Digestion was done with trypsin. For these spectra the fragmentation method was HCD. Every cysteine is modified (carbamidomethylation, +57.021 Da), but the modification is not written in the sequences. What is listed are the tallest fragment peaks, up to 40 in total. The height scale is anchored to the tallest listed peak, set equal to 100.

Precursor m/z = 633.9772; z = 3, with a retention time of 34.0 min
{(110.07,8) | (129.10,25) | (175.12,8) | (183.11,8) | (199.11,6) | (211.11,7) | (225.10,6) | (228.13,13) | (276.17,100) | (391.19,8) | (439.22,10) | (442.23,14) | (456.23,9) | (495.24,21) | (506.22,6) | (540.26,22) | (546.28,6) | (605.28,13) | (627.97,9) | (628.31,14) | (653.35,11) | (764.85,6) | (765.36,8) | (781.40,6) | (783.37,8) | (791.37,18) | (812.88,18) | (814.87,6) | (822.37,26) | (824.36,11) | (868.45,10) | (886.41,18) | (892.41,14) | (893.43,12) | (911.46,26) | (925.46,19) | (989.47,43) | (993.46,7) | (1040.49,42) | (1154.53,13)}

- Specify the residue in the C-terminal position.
  R (arginine).

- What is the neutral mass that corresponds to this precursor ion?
  Subtract 1.00728 from the m/z and multiply the result by 3: 1898.910 Da.

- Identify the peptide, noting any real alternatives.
  KKDSVESHPTWVDDTR (very strong)

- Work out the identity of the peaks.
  {"110.07": "imm H", "129.10": "b2²⁺", "175.12": "y1", "199.11": "PT internal", "225.10": "SH internal", "276.17": "y2", "391.19": "y3", "456.23": "b8²⁺", "495.24": "y8²⁺", "506.22": "y4", "546.28": "b10-H2O²⁺", "605.28": "y5", "627.97": "prec-H2O³⁺", "628.31": "prec-NH3³⁺", "764.85": "y13²⁺", "765.36": "y13²⁺ 13C", "791.37": "y6", "812.88": "b14²⁺", "822.37": "y14²⁺", "886.41": "y15²⁺", "892.41": "y7", "911.46": "b8", "989.47": "y8"}

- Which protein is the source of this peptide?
  Early estrogen-induced gene 1 protein (EEIG1, Q5T9C2), residues 308 to 323.

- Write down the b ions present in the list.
  b2, b8 and b14.

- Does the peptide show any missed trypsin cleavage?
  Missed after K1 and K2; count 2.